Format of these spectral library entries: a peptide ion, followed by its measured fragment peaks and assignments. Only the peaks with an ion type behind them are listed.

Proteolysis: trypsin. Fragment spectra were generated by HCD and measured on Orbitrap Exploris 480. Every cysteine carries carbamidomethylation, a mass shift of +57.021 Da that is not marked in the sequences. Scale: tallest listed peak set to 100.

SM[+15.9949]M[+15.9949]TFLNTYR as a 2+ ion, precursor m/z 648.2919
m/z 120.081 intensidad 29 <Imm-F>
m/z 136.076 intensidad 10 <Imm-Y>
m/z 171.076 intensidad 32 <b2-CH4SO+>
m/z 175.119 intensidad 32 <y1+>
m/z 221.094 intensidad 4 <int. M[+15.9949]T-CO>
m/z 231.080 intensidad 8 <int. M[+15.9949]T-H2O>
m/z 233.165 intensidad 16 <int. FL-CO>
m/z 235.075 intensidad 70 <b2+>
m/z 249.088 intensidad 10 <int. M[+15.9949]T>
m/z 261.159 intensidad 7 <int. FL>
m/z 318.112 intensidad 15 <b3-CH4SO+>
m/z 338.183 intensidad 12 <y2+>
m/z 382.110 intensidad 15 <b3+>
m/z 419.161 intensidad 4 <b4-CH4SO+>
m/z 439.230 intensidad 19 <y3+>
m/z 465.147 intensidad 11 <b4-H2O+>
m/z 483.156 intensidad 9 <b4+>
m/z 522.252 intensidad 8 <y8-H2O++>
m/z 531.259 intensidad 6 <y8++>
m/z 536.246 intensidad 5 <y4-NH3+>
m/z 553.273 intensidad 54 <y4+>
m/z 595.769 intensidad 4 <y9-H2O++>
m/z 604.776 intensidad 8 <y9++>
m/z 612.217 intensidad 7 <b5-H2O+>
m/z 616.292 intensidad 41 <prec-CH4SO++>
m/z 666.357 intensidad 69 <y5+>
m/z 813.425 intensidad 82 <y6+>
m/z 896.463 intensidad 18 <y7-H2O+>
m/z 897.454 intensidad 7 <y7-NH3+>
m/z 914.473 intensidad 100 <y7+>
m/z 997.510 intensidad 91 <y8-CH4SO+>
m/z 1043.497 intensidad 12 <y8-H2O+>
m/z 1044.483 intensidad 5 <y8-NH3+>
m/z 1061.509 intensidad 76 <y8+>
Confidence in the match: near certain